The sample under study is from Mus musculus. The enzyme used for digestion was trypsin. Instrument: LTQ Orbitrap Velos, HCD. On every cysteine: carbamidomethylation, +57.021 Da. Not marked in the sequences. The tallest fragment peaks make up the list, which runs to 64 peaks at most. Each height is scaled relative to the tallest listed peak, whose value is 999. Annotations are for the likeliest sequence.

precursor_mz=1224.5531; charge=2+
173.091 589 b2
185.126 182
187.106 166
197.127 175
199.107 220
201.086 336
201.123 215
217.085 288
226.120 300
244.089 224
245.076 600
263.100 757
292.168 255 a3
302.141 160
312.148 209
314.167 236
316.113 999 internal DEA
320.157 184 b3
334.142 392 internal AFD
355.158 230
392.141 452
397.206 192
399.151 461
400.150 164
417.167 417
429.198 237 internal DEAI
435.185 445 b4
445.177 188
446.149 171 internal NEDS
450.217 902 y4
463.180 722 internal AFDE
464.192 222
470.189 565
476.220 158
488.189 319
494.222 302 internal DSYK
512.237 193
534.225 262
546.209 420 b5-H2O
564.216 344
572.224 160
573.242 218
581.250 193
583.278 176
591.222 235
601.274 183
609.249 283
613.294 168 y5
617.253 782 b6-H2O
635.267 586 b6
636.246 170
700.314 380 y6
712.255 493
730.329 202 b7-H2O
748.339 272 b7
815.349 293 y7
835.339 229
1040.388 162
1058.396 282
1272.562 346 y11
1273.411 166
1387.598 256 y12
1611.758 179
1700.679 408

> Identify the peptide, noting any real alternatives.
TAFDEAIAELDTLNEDSYKDST
Estimated probability: 99%